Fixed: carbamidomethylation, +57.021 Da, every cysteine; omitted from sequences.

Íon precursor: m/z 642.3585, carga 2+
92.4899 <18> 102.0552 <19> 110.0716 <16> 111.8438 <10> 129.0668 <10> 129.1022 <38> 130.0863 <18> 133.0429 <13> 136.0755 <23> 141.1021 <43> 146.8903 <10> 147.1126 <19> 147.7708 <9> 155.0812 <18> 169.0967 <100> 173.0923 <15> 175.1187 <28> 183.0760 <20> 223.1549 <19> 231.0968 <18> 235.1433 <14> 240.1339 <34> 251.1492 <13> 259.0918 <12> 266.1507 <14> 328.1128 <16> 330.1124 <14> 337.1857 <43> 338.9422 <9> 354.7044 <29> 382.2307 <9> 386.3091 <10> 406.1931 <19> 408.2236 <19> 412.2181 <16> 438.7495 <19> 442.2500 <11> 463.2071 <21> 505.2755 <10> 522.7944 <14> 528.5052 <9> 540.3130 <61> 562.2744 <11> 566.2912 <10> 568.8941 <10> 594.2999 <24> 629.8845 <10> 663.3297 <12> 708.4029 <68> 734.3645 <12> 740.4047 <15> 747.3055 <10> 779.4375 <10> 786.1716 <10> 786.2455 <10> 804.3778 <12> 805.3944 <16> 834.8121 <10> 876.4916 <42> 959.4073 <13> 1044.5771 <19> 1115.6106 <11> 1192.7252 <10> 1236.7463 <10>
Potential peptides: {"APAPAPAPAPPAQK": 0.99}
Mods: none | Elemental formula: C59H94N16O16 | Precursor mass error: -0.7 ppm | Cleavages seen: 8 of 13 | Protein's organism: Sparus aurata | Precursor neutral mass: 1282.702 Da | Order taken from the database: A1-P2, P8-A9, P10-Q13
Peak identities: 129.1022: y1-H2O; 130.0863: y1-NH3; 141.1021: a2; 147.1126: y1; 169.0967: b2; 240.1339: b3; 266.1507: internal-PAP; 337.1857: b4; 354.7044: y7++; 408.2236: b5; 438.7495: y9++; 505.2755: b6; 522.7944: y11++; 540.3130: y5; 708.4029: y7; 779.4375: y8; 876.4916: y9; 1044.5771: y11; 1115.6106: y12

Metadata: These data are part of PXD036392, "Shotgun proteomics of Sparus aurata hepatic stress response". Organism: Sparus aurata. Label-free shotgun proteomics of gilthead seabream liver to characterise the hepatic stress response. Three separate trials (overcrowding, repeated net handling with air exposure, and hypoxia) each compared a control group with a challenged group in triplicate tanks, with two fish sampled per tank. Experimental condition: material: liver; trial: net handling; time: 45 days. Proteolysis was carried out with trypsin. The mass spectrometer used for acquisition was Q Exactive.